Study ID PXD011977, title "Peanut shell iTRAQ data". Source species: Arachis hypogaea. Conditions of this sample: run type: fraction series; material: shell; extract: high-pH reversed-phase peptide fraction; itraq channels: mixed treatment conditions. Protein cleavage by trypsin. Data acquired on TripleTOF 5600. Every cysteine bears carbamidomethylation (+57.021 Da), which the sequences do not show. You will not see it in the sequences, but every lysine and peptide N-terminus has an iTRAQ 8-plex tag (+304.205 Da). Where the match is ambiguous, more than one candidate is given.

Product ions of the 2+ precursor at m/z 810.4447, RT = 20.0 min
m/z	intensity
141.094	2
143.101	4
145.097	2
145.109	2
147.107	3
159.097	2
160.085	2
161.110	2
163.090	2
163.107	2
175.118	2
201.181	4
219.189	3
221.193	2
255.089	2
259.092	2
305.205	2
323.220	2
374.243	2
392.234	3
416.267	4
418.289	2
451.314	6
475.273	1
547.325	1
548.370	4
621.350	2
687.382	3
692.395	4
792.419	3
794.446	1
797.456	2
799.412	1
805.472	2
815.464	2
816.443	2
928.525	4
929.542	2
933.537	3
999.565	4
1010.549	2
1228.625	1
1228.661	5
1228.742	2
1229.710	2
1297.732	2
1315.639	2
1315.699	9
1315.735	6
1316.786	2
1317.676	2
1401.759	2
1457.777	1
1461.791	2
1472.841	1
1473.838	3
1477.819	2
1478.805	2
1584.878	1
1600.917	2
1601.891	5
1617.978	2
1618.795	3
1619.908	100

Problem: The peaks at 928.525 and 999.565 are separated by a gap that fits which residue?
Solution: They sit 71.040 apart, and that matches alanine (A) (residue mass 71.037).

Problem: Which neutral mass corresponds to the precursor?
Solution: (m/z − 1.00728) × 2 = 1618.875 Da.

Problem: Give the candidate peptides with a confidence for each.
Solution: STQALQAAEAGIR (prob. 0.99)

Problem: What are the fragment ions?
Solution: 1619.908 precursor, 1315.699 b11-NH3, 1228.661 y12, 416.267 y4, 928.525 y9, 692.395 b4, 999.565 y10, 687.382 y7, 933.537 b6, 805.472 b5, 175.118 y1, 621.350 b3, 475.273 b2-H2O

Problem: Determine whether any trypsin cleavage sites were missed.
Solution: Count: 0.

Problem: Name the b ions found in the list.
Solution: b3, b4, b5 and b6.

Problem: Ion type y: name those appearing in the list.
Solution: y1, y4, y7, y9, y10 and y12.